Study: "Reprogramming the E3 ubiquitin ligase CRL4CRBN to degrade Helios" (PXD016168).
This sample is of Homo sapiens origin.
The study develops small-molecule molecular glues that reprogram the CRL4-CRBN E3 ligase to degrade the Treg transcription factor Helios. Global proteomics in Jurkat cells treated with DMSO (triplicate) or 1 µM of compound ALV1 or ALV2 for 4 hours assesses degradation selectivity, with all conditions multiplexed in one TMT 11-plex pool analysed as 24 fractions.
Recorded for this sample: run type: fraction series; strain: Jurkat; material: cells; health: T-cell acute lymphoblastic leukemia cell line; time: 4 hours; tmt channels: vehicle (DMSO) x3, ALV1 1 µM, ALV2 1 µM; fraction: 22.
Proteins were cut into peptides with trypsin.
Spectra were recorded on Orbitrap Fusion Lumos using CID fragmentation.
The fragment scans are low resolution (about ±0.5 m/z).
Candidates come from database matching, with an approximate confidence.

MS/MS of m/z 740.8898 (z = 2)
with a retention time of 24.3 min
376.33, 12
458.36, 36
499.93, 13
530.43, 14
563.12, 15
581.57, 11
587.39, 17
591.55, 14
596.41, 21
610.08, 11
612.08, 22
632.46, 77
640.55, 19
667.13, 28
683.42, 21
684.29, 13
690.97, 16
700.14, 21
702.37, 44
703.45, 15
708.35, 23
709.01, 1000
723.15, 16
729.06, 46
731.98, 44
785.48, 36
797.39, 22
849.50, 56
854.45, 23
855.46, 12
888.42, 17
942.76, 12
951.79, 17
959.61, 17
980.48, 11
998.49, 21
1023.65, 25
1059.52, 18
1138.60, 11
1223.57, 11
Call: [+229.1629]-LDEM[+15.9949]DQQK[+229.1629] (fairly confident)
PTMs: a TMT 6/10/11-plex tag on the N-terminus, oxidation on M4 and a TMT 6/10/11-plex tag on K8 | Calculated monoisotopic mass: 1479.7645 Da | Mass error: +0.4 ppm | Bonds covered: 3 of 7 | Protein: Epidermal growth factor receptor substrate 15-like 1 (EPS15L1, Q9UBC2) | Location: 449-456 | Precursor neutral mass: 1479.765 Da | Stretches of unproven order: L1-D2, E3-D5
Assignments:
y1	376.33
y3	632.46
y6	1023.65
b2	458.36
b5	849.50
prec-18^2	731.98